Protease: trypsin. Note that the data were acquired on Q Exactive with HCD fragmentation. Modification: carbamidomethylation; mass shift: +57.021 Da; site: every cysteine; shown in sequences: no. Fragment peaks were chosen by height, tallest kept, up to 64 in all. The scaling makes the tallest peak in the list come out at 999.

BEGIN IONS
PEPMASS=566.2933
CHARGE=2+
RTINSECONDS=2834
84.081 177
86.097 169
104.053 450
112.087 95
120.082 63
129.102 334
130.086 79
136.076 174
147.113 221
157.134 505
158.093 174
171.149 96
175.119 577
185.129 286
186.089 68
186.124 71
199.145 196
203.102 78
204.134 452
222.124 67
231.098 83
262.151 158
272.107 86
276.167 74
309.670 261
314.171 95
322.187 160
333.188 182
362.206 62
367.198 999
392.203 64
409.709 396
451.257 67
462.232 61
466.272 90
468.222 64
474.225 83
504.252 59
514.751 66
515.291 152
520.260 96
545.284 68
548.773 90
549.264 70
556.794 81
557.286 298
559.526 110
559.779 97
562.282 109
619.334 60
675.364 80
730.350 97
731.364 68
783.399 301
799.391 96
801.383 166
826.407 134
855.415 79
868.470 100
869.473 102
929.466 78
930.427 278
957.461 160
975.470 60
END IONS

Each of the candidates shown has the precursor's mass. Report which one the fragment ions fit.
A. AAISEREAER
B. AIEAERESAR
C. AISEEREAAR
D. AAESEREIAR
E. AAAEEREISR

AIEAERESAR, option B. The b and y ion matches total 2 for A, 10 for B, 4 for C, 2 for D and 3 for E.

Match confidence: confident, 99%
Fragment annotation:
y1: 175.119
y3: 333.188
y4: 462.232
y5++: 309.670
y7++: 409.709
y8++: 474.225
b2: 185.129
b3: 314.171
b7: 799.391
b9: 957.461
y1-NH3: 158.093
y6-NH3: 730.350
y7-NH3: 801.383
y8-NH3: 930.427
b4-H2O: 367.198
a2: 157.134
a9: 929.466
precursor-H2O++: 557.286
Imm-L/I: 86.097
Imm-R-NH3: 112.087